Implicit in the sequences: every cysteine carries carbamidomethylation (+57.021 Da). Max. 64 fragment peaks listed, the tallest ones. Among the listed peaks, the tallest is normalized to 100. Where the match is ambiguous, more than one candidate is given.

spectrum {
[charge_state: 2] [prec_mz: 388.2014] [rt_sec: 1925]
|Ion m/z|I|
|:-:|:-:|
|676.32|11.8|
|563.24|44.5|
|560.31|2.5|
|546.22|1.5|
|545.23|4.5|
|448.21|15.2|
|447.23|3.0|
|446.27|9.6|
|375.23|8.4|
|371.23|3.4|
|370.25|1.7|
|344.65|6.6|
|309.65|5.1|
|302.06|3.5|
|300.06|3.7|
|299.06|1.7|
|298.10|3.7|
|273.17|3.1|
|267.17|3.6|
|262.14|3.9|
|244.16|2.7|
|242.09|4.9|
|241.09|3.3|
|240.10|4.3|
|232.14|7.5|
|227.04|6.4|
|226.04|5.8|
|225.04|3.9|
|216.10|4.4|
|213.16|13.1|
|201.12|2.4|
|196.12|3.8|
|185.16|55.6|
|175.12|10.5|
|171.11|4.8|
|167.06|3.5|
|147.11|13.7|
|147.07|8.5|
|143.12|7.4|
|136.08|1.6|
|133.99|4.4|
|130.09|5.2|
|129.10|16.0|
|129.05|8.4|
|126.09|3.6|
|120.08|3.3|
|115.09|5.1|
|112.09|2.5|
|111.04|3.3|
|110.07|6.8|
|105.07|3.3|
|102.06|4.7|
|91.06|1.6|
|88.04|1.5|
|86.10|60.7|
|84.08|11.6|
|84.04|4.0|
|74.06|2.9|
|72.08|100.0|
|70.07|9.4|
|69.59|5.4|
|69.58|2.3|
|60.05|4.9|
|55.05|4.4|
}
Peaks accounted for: 60.05 (immonium S) | 72.08 (immonium V) | 84.04 (immonium E-H2O) | 86.10 (immonium L/I) | 88.04 (immonium D) | 102.06 (immonium E) | 112.09 (immonium R-NH3) | 175.12 (y1) | 185.16 (a2) | 213.16 (b2) | 216.10 (y4-NH3++) | 232.14 (y2) | 448.21 (y4) | 545.23 (y5-H2O) | 546.22 (y5-NH3) | 563.24 (y5) | 676.32 (y6)
Interpretation: VLDSEGR
Match confidence: 95%
Runners-up: nothing close
PTMs: none
Elemental formula: C31H54N10O13
Calculated monoisotopic mass: 774.3872 Da
Precursor mass error: +1.4 ppm
Matched intensity: 59%
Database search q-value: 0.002
Precursor neutral mass: 774.388 Da

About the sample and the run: Species listed for the study: Bos taurus and Mus musculus. Recorded for this sample: material: lung tissue; extract: DCP-Bio1 pull-down of cysteine-sulfenylated proteins. The peptides come from proteins digested with trypsin. The spectra were recorded on Q Exactive Plus.